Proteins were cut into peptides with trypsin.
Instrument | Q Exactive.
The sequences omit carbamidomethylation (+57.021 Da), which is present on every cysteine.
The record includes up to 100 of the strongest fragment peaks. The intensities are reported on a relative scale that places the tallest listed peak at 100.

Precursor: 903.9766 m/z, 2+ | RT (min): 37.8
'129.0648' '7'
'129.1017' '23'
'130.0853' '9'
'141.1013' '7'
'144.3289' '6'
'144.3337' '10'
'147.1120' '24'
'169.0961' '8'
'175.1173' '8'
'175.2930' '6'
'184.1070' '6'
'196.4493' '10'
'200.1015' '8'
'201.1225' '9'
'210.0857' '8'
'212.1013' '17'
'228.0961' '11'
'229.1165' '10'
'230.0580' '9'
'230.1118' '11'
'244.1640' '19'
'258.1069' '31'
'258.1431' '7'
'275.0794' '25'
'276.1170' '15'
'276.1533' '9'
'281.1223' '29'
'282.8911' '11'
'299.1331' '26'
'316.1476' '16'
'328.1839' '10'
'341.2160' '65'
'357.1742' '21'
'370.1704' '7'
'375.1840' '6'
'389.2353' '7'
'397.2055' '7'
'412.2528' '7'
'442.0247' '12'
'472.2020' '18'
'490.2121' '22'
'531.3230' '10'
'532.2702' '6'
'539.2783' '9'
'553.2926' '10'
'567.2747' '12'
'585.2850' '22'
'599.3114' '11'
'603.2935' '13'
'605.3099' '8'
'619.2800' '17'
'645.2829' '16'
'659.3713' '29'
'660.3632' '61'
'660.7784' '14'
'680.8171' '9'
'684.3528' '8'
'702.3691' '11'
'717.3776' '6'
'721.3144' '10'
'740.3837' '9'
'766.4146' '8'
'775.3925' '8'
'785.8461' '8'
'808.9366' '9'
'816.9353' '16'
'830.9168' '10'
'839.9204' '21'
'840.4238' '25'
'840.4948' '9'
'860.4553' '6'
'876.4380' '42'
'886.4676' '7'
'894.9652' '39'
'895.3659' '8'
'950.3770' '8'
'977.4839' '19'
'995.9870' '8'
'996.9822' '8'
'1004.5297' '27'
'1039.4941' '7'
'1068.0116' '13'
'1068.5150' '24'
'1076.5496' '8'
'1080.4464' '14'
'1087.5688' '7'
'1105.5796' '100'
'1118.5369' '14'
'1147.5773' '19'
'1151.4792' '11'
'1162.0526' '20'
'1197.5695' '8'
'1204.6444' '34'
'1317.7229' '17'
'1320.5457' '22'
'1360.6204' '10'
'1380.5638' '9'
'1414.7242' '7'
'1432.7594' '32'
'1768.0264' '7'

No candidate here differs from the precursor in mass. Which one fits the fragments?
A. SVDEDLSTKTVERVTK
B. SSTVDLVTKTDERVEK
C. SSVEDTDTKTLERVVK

B

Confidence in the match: secure
Peak labels: 1105.5796 is y9, 660.3632 is y5, 876.4380 is y7, 894.9652 is precursor-H2O 2+, 1204.6444 is y10, 1432.7594 is y12, 258.1069 is b3-H2O, 659.3713 is y11 2+, 1004.5297 is y8, 147.1120 is y1, 129.1017 is y1-H2O, 490.2121 is b5, 585.2850 is b6-H2O, 357.1742 is b4-H2O, 1147.5773 is b11, 472.2020 is b5-H2O, 1317.7229 is y11, 816.9353 is y14 2+, 316.1476 is internal-TVD, 276.1170 is b3, 603.2935 is b6, 702.3691 is b7, 531.3230 is y4, 328.1839 is internal-VDL, 553.2926 is y9 2+, 229.1165 is internal-DL, 830.9168 is b15 2+, 201.1225 is internal-TV, 276.1533 is y2, 130.0853 is y1-NH3, 766.4146 is y13 2+, 775.3925 is y6, 684.3528 is b7-H2O, 258.1431 is y2-H2O, 1087.5688 is y9-H2O, 375.1840 is b4, 860.4553 is y15 2+